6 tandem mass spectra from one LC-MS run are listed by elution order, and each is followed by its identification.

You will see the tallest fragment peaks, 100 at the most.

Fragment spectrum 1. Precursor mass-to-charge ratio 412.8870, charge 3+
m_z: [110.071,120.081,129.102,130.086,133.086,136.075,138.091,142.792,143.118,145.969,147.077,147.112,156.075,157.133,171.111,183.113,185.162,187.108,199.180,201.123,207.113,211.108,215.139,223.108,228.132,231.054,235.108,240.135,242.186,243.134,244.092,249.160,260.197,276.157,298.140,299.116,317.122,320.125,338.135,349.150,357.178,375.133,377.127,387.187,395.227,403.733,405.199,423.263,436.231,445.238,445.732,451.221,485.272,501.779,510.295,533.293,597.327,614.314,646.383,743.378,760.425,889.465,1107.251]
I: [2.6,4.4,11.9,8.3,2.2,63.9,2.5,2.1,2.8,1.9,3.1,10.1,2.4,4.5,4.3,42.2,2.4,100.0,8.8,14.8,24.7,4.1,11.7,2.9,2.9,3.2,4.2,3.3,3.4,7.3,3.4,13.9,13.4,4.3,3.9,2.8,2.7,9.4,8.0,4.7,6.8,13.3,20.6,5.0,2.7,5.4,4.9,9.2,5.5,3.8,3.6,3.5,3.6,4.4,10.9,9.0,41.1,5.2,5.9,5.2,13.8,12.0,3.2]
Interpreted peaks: 147.112 is y1, 276.157 is y2, 405.199 is y3, 533.293 is y4, 646.383 is y5, 760.425 is y6, 889.465 is y7, 445.238 is y7++, 501.779 is y8++, 235.108 is b2, 129.102 is y1-H2O, 130.086 is y1-NH3, 387.187 is y3-H2O, 436.231 is y7-H2O++, 207.113 is a2, 357.178 is int. IEN, 485.272 is int. ENIK, 136.075 is imm Y
Best match: AYIENIKEEK
Estimated probability: 0.99
PTMs: none
Mass error: -0.5 ppm
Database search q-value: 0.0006

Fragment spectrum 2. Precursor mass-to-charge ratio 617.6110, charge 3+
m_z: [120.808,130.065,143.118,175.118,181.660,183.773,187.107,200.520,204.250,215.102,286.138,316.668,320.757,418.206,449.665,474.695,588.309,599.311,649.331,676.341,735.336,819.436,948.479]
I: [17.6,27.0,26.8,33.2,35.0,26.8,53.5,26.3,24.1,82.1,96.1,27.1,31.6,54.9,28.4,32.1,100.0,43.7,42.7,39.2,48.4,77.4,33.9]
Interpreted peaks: 175.118 is y1, 418.206 is y3, 588.309 is y5, 735.336 is y6, 215.102 is b2, 286.138 is b3, 187.107 is a2
Best match: VDALGDSQDNTM[Oxidation]GLENR
Estimated probability: 0.90
PTMs: oxidation on M12
Mass error: -0.0 ppm
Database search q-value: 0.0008

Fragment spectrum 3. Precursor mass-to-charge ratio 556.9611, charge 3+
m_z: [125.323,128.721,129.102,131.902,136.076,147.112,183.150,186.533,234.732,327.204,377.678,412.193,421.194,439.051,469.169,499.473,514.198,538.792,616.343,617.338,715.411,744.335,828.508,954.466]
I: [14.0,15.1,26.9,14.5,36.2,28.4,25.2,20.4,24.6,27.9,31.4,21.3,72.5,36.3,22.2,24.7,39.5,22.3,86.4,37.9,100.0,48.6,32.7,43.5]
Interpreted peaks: 147.112 is y1, 616.343 is y6, 715.411 is y7, 828.508 is y8, 744.335 is b6, 421.194 is b7++, 954.466 is b8, 129.102 is y1-H2O, 412.193 is b7-H2O++, 327.204 is int. LVN
Best match: KHEFDSPLVNNAGIK
Estimated probability: 0.90
PTMs: none
Mass error: -1.0 ppm
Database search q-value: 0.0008

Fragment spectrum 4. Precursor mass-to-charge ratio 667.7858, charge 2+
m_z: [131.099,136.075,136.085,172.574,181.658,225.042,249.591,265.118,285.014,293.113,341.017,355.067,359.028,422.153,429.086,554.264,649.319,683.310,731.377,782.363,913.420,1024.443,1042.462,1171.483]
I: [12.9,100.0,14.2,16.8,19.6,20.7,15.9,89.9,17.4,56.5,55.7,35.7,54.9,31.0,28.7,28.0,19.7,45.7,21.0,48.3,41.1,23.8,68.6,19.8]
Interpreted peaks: 554.264 is y4, 683.310 is y5, 782.363 is y6, 913.420 is y7, 1042.462 is y8, 1171.483 is y9, 293.113 is b2, 422.153 is b3, 1024.443 is y8-H2O, 265.118 is a2, 136.075 is imm Y
Best match: YEEMVEFMEK
Estimated probability: 0.99
PTMs: none
Mass error: +0.0 ppm
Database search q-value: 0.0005

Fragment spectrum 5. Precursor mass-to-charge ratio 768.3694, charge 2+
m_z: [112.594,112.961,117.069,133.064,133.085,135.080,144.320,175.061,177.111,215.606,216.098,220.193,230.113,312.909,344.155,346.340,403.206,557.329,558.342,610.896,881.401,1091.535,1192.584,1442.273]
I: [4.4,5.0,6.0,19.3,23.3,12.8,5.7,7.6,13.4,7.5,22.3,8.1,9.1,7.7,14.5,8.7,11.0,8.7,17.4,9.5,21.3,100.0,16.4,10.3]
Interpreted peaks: 403.206 is y3, 881.401 is y7, 1091.535 is y9, 1192.584 is y10, 216.098 is b2, 344.155 is b3, 230.113 is int. QT
Best match: SQQTPIFMAEPMR
Estimated probability: 0.90
PTMs: none
Mass error: -1.9 ppm
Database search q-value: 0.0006

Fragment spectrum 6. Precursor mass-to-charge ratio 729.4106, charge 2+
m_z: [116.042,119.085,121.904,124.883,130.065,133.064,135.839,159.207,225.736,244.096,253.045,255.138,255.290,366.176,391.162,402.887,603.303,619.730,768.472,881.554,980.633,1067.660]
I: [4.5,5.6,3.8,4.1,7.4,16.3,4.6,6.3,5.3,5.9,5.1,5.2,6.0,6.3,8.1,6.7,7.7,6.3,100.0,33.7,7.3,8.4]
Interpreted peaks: 768.472 is y7, 881.554 is y8, 980.633 is y9, 1067.660 is y10, 391.162 is b4
Best match: FGGESVIPGNIIVR
Estimated probability: 0.90
PTMs: none
Mass error: +1.9 ppm
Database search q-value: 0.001

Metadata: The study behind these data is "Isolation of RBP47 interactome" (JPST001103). The material is from Arabidopsis thaliana. The study asks whether the stress granule protein TSN acts as a scaffold for stress granule composition in Arabidopsis. GFP-RBP47 protein complexes were immunoprecipitated from leaves of wild-type and tsn1 tsn2 double knockout plants under normal (23°C) or heat stress (39°C, 60 min) conditions. Free-GFP plants were the control, with two biological replicates. Recorded for this sample: material: leaf; extract: anti-GFP immunoprecipitate, on-bead tryptic digest. Digestion: trypsin. The peptides were measured on LTQ Orbitrap.